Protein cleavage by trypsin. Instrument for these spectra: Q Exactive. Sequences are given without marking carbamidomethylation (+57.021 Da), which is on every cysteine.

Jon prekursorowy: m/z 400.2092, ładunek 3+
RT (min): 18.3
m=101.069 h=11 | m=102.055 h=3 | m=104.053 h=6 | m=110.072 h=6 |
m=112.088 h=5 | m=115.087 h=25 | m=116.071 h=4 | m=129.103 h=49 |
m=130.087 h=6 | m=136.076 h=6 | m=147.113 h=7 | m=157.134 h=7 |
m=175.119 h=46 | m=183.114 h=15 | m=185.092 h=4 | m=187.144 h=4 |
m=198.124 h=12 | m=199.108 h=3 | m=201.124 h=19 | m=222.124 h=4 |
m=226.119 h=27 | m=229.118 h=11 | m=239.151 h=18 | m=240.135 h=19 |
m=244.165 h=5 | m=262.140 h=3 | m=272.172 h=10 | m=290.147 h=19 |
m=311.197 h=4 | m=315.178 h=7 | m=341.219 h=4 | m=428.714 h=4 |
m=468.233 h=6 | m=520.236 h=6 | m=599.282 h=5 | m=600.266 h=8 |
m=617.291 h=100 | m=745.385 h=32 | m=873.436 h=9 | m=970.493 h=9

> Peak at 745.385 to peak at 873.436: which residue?
The two peaks differ by 128.051; this matches glutamine (Q), residue mass 128.059.

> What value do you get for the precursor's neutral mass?
From (m/z − 1.00728) × 3 we get 1197.606 Da.

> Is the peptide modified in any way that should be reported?
Nope.

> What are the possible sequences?
IDPQKPTEDR
How sure: 99%

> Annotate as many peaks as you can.
101.069 is imm(Q), 102.055 is imm(E), 112.088 is imm(R-NH3), 175.119 is y1, 198.124 is internal PQ-CO, 199.108 is internal PT, 201.124 is a2, 226.119 is internal PQ, 229.118 is b2, 290.147 is y2, 428.714 is y7-NH3++, 520.236 is y4, 599.282 is y5-H2O, 600.266 is y5-NH3, 617.291 is y5, 745.385 is y6, 873.436 is y7, 970.493 is y8

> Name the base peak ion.
The signal at m/z 617.291 corresponds to y5, namely the last 5 residues (PTEDR), charge 1+.

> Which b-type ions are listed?
b2.

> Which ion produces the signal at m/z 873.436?
The annotation at m/z 873.436 is y7, which stands for the last 7 residues (QKPTEDR), charge 1+.

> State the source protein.
Uncharacterized protein (HMPREF9195_00692, A0AA87TGZ4, Treponema medium), residues 234 to 243.